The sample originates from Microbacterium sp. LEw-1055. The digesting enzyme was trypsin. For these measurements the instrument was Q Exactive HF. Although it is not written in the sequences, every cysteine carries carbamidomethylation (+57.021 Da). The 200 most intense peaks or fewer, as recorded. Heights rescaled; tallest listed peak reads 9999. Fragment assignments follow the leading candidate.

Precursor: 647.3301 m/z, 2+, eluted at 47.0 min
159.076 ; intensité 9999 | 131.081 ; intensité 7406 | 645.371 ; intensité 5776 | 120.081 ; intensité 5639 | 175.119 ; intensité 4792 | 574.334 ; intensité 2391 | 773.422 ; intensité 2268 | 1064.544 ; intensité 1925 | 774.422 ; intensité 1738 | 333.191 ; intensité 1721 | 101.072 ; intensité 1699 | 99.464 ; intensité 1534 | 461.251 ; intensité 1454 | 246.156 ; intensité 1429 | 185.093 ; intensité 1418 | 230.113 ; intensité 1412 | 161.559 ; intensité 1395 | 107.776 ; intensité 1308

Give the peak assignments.
- 175.119: y1
- 246.156: y2
- 333.191: y3
- 461.251: y4
- 574.334: y5
- 645.371: y6
- 773.422: y7
- 1064.544: y10
- 159.076: b2
- 230.113: b3
- 131.081: a2
- 101.072: imm. Q
- 120.081: imm. F
- 774.422: y7 13C

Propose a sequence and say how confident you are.
SAASGFQALQSAR
Reliability: 0.99

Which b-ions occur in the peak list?
b2 and b3.

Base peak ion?
The ion b2 accounts for m/z 159.076: the first 2 residues (SA), charge 1+.

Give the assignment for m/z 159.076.
The m/z 159.076 peak is b2, meaning the first 2 residues (SA), charge 1+.